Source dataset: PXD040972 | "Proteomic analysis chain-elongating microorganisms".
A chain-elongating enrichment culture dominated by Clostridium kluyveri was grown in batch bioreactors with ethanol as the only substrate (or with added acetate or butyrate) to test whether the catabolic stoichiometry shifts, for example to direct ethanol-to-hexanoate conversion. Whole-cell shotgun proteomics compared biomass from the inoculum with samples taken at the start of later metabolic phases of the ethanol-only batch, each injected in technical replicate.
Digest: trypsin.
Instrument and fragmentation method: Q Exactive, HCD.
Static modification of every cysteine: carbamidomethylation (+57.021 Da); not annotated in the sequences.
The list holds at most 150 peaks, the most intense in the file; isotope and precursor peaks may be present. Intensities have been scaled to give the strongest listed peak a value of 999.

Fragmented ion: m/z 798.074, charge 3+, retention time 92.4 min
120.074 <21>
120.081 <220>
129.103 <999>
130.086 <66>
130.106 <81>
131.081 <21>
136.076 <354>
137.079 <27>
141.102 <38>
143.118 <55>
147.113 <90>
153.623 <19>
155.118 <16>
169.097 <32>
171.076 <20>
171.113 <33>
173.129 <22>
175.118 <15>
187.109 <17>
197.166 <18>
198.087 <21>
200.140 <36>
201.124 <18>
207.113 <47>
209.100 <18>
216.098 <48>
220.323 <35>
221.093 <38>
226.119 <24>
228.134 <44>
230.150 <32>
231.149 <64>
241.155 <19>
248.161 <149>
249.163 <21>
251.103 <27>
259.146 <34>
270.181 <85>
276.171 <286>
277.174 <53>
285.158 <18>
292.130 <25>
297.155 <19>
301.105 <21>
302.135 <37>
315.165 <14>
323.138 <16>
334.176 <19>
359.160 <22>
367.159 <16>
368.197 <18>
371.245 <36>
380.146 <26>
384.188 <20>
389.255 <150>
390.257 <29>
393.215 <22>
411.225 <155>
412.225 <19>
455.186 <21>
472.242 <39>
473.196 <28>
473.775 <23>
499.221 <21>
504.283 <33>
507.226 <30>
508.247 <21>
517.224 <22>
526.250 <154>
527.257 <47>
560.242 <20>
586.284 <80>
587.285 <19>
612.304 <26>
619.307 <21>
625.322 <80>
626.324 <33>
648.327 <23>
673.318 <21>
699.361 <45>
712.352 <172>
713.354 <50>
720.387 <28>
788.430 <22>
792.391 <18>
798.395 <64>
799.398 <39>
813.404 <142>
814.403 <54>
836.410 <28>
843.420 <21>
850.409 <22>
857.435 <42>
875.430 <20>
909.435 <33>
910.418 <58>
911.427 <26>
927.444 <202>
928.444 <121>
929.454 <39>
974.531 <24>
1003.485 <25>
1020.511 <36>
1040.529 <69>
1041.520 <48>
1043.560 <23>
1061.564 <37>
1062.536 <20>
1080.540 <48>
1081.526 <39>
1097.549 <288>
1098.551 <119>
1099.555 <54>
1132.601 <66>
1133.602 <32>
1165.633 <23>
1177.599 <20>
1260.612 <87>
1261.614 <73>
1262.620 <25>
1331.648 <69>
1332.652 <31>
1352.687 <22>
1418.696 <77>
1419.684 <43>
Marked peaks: immonium F at 120.081; y1-H2O+ at 129.103; y1-NH3+ at 130.086; y1-H2O+ iso1 at 130.106; immonium Y at 136.076; immonium Y iso1 at 137.079; int. GL-CO at 143.118; y1+ at 147.113; int. SV-H2O at 169.097; int. GL at 171.113; int. LS-CO at 173.129; int. SV at 187.109; int. NT-H2O at 198.087; int. NL-CO at 200.140; int. LS at 201.124; int. NT at 216.098; int. YG at 221.093; int. NL at 228.134; y2-H2O+ at 230.150; y2+ at 248.161; y2+ iso1 at 249.163; b2-NH3+ at 259.146; b2+ at 276.171; b2+ iso1 at 277.174; int. GLN at 285.158; int. AYG at 292.130; int. NLS-H2O at 297.155; int. SVD at 302.135; int. NLS at 315.165; int. YGL at 334.176; int. N(deam)DK at 359.160; b3-H2O+ at 371.245; int. DYT at 380.146; b3+ at 389.255; b3+ iso1 at 390.257; y3-H2O+ at 393.215; y3+ at 411.225; y3+ iso1 at 412.225; int. KIN(deam)D at 472.242; int. N(deam)DKN at 473.196; b4+ at 504.283; y4+ at 526.250; y4+ iso1 at 527.257; b5+ at 619.307; y5+ at 625.322; y5+ iso1 at 626.324; y6+ at 712.352; y6+ iso1 at 713.354; parent-NH3+++ at 792.391; y7+ at 813.404; y7+ iso1 at 814.403; y8-H2O+ at 909.435; y8-NH3+ at 910.418; y8-NH3+ iso1 at 911.427; y8+ at 927.444; y8+ iso1 at 928.444; y8+ iso2 at 929.454; b8+ at 974.531; y9+ at 1040.529; b9-H2O+ at 1043.560; b9+ at 1061.564; y10+ at 1097.549; y10+ iso1 at 1098.551; y10+ iso2 at 1099.555; b10+ at 1132.601; b10+ iso1 at 1133.602; y11+ at 1260.612; y11+ iso1 at 1261.614; y11+ iso2 at 1262.620; y12+ at 1331.648; y12+ iso1 at 1332.652; b12+ at 1352.687
Proposed peptide: FKIN(deam)DKNLSAYGLNTSVDYTK
Probability correct: 98%
Lower-ranked matches: nothing close
Formula: C107H166N26O36
Calculated mass: 2391.1958 Da
Share of listed intensity explained: 78%
Bond coverage: 17 of 20
Residues the ladder does not order: F1-K2, K6-L8